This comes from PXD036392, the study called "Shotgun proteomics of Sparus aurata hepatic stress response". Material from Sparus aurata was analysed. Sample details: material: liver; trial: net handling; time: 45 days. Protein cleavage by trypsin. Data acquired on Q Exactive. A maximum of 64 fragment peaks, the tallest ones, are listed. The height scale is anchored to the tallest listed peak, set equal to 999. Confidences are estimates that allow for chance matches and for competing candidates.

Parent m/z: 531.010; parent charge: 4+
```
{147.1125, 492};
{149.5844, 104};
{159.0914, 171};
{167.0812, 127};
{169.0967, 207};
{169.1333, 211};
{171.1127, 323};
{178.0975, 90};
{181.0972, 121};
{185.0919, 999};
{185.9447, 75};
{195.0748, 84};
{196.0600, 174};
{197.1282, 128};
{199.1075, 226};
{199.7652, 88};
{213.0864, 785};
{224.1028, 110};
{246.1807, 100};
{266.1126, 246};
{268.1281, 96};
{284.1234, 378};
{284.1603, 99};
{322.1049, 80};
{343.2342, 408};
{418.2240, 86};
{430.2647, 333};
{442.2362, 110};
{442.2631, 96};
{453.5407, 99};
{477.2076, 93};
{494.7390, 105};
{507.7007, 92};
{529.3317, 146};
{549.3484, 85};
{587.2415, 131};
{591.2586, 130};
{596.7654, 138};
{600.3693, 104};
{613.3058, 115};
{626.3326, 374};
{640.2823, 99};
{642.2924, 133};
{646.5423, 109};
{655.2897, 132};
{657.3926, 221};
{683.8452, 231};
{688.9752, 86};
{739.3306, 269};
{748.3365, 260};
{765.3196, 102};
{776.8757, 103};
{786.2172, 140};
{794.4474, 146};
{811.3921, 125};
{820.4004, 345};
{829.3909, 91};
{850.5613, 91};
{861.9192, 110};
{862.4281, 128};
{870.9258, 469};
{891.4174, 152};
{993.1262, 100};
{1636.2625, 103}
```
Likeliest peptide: DPAPTSWDWRDHGAVSPVK
Certainty: 99%
Could also be: none
Elemental formula: C95H137N27O29
Monoisotopic mass: 2120.0076 Da
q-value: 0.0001
Protein match: Cathepsin F (ctsf, A0A671YBA4)
Measured neutral mass: 2120.011 Da
Peak assignments: a2 at 185.0919; b2 at 213.0864; y1 at 147.1125; y15 2+ at 870.9258; y3 at 343.2342; b3 at 284.1234; y11 2+ at 626.3326; y14 2+ at 820.4004; y4 at 430.2647; int AV at 171.1127; b3-H2O at 266.1126; y12 2+ at 683.8452; int PT at 199.1075; y7 at 657.3926; int PV-CO at 169.1333; int PA at 169.0967; imm W at 159.0914; y5 at 529.3317; y8 at 794.4474; int PTSWD at 587.2415; y15-H2O 2+ isotope at 862.4281; int PV at 197.1282; y14-H2O 2+ at 811.3921; int PT-H2O at 181.0972; y16 3+ at 613.3058; y15-H2O 2+ at 861.9192; y6 at 600.3693; y2 at 246.1807; int VSP at 284.1603; b2-H2O at 195.0748